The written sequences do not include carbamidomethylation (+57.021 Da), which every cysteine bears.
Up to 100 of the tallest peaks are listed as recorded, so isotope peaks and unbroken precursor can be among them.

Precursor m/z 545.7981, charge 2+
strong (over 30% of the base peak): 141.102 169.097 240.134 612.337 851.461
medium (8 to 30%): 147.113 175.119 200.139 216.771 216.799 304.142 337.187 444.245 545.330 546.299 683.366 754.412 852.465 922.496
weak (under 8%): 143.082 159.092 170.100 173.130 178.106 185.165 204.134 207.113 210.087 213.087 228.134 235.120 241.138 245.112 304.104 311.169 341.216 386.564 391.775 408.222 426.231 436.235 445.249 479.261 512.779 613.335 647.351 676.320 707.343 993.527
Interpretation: PAAPAAAPPAEK
Confidence: 95%
Chemical formula: C49H79N13O15
Calculated monoisotopic mass: 1089.5819 Da
Cleavages seen: 8 of 11
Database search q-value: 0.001
Protein: Histone H1.2 (H1-2, P02253)
Location: 6-17
Organism: Bos taurus
Cleavage: one end was not made by the enzyme
Annotated peaks: b2 169.097, b3 240.134, a2 141.102, y9 851.461, y6 612.337, y4 444.245, y1 147.113, y7 683.366, y9 isotope 852.465, y10 922.496, y8 754.412, b4 337.187, b5 408.222, y6 isotope 613.335, AAPA internal 311.169, b6 479.261, y9^2 426.231, b3 isotope 241.138, y11 993.527, AA internal 143.082, y4 isotope 445.249, b2 isotope 170.100, b8 647.351

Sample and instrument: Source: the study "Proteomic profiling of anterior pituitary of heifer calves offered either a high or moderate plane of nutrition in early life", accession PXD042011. Species: Bos taurus. Sample conditions: material: anterior pituitary; time: 21 weeks of age. Digested with trypsin. Instrument used: Q Exactive HF. Fragmentation used: HCD.